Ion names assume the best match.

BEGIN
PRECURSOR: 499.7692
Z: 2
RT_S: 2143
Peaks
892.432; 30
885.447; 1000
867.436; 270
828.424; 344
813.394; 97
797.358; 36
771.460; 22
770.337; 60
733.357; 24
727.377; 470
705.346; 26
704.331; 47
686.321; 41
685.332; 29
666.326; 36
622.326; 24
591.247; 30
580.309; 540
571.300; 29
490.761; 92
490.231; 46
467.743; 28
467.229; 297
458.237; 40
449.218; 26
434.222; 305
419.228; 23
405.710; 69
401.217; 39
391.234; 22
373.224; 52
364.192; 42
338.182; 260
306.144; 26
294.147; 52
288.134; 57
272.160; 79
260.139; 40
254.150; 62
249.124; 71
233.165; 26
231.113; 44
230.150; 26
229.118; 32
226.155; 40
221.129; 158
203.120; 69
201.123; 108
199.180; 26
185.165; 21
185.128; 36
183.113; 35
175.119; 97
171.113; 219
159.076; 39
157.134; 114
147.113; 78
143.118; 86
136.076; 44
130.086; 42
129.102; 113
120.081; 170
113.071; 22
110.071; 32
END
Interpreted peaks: 175.119 y1, 338.182 y2, 467.229 y3, 580.309 y4, 727.377 y5, 364.192 y5 2+, 828.424 y6, 885.447 y7, 171.113 b2, 272.160 b3, 419.228 b4, 449.218 y3-H2O, 405.710 y6-H2O 2+, 867.436 y7-H2O, 434.222 y7-H2O 2+, 254.150 b3-H2O, 401.217 b4-H2O, 143.118 a2, 391.234 a4, 490.761 p-H2O 2+, 159.076 int GT, 221.129 int TF-CO, 231.113 int TF-H2O, 249.124 int TF, 288.134 int GTF-H2O, 306.144 int GTF, 120.081 immonium F, 136.076 immonium Y
Shortlist:
1) IGTFLEYR [0.99]
Modified residues: none; Molecular formula: C47H71N11O13; Backbone bonds with an ion: 7 of 7; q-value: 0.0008; Termini: one end was not made by the enzyme

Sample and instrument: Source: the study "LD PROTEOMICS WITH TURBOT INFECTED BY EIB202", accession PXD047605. The biological source of the sample is Scophthalmus maximus. Sample details: material: liver lipid droplets; time: 48 hours post-injection; treatment: PBS injection (control). The protease used was trypsin. Run on Q Exactive HF, fragmented with HCD.